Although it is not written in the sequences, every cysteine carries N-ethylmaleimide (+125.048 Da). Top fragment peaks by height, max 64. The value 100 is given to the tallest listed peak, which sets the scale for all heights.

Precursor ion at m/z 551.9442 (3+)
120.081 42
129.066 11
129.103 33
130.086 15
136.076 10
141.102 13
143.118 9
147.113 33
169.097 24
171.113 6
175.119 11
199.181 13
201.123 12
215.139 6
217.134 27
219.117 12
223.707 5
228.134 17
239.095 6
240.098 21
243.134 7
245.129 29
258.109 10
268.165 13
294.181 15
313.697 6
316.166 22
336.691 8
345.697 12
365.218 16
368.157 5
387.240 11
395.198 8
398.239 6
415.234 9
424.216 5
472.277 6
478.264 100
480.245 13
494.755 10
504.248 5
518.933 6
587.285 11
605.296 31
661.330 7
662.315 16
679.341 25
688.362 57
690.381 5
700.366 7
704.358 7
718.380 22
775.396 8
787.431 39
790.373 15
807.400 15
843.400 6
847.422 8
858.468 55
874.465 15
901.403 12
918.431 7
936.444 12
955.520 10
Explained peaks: 120.081 -> immonium F, 129.103 -> y1-18, 130.086 -> y1-17, 147.113 -> y1, 219.117 -> a2, 258.109 -> ADA internal, 294.181 -> y2, 365.218 -> y3, 395.198 -> y7-18^2, 424.216 -> b7^2, 472.277 -> KETI internal, 480.245 -> y4, 504.248 -> b4, 587.285 -> b5-18, 605.296 -> b5, 661.330 -> y6-18, 662.315 -> y6-17, 679.341 -> y6, 690.381 -> a6, 700.366 -> b6-18, 704.358 -> y12^2, 718.380 -> b6, 790.373 -> y7-17, 807.400 -> y7, 847.422 -> b7, 918.431 -> y8-18, 936.444 -> y8
First choice: M(ox)VKETIEQQADAFK
Certainty: 99%
Also possible: nothing close
Modified residues: oxidation on M1
Chemical formula: C71H116N18O25S
Calculated monoisotopic mass: 1652.8080 Da
Cleavages seen: 10 of 13
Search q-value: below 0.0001
From protein: Dynamin-like GTPase OPA1, mitochondrial (opa1-like-RA, E8NH94)
Position in protein: 566-579
Order not shown by the fragments: M1-V2, K3-E4, Q9-A10

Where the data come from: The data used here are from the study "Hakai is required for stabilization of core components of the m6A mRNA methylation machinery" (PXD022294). The sample originates from Drosophila melanogaster. The study asks how the E3 ubiquitin ligase Hakai contributes to the m6A mRNA methyltransferase complex in Drosophila S2R+ cells. Proteome analyses compared Hakai-depleted cells with lacZ dsRNA control cells using SILAC forward and reverse label swaps, and label-free proteomes were acquired for control knockdowns. Sample details: strain: S2R+; material: cells; genotype: control knockdown (lacZ dsRNA). Proteolysis: trypsin. Spectra were recorded on Q Exactive Plus using HCD fragmentation.